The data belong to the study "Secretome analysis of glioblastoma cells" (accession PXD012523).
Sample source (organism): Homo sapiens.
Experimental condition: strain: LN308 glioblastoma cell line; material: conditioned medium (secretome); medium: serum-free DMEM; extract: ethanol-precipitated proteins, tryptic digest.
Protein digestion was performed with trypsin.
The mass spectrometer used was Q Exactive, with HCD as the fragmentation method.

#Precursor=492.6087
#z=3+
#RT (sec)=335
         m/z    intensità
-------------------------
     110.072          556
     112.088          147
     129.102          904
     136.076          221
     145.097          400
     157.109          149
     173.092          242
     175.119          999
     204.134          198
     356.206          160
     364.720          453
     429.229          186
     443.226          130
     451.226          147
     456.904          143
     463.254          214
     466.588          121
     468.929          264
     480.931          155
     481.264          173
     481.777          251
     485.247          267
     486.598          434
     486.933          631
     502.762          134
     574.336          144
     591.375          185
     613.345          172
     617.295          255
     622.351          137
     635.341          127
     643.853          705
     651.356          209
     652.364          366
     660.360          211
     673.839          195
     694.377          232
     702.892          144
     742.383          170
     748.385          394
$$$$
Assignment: ATGQRPHHFLRR
Match probability: 99%
Chemical formula: C64H102N26O15
Calculated monoisotopic mass: 1474.8018 Da
Precursor error: +1.7 ppm
From protein: Tryptophan--tRNA ligase, cytoplasmic (WARS1, P23381)
Protein positions: 123-134
Order taken from the database: G3-R5, P6-H7, F9-R11
Peak identities: y1 = 175.12, y10-NH3++ = 643.85, p-NH3+++ = 486.93, immonium H = 110.07, y5++ = 364.72, a2 = 145.10, b7 = 748.39, y10++ = 652.36, y11+++ = 468.93, y7++ = 481.78, b2 = 173.09, y11-NH3++ = 694.38, b11++ = 651.36, y4 = 591.38, y5-NH3++ = 356.21, y1-H2O = 157.11, immonium R-NH3 = 112.09, y11++ = 702.89, b8++ = 443.23